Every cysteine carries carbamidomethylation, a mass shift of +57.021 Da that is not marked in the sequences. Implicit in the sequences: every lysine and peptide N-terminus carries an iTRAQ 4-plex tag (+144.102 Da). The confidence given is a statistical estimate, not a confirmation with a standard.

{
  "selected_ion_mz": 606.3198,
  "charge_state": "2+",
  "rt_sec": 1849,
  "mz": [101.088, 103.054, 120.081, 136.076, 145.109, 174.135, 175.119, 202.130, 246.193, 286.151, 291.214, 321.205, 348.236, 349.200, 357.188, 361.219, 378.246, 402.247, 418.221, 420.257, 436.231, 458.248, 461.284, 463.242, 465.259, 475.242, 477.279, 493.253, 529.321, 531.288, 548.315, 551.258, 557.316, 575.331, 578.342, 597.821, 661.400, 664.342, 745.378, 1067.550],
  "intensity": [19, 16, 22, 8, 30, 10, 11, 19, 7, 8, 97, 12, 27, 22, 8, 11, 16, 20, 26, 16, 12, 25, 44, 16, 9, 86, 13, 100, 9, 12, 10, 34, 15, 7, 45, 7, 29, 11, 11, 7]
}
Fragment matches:
imm(F) 120.081
whole tag 145.109
y1 291.214
y2-H2O 402.247
b3-H2O 418.221
y2 420.257
b3 436.231
y3-NH3 531.288
y3 548.315
b4 551.258
precursor-NH3++ 597.821
y4 661.400
b5 664.342
Proposed sequence: SFGDLQEK
Match confidence: highly likely, 90%
PTMs: only the fixed ones
Elemental formula: C48[13C]6H86N12[15N]2O17
Monoisotopic mass: 1210.6437 Da
Backbone bonds with an ion: 5 of 7
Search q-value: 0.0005
Taxon: Homo sapiens
Precursor neutral mass: 1210.625 Da

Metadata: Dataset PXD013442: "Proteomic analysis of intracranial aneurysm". Sampled organism(s): Homo sapiens. The proteins had been digested by trypsin. The peptide ions were fragmented by HCD; the mass spectrometer was LTQ Orbitrap.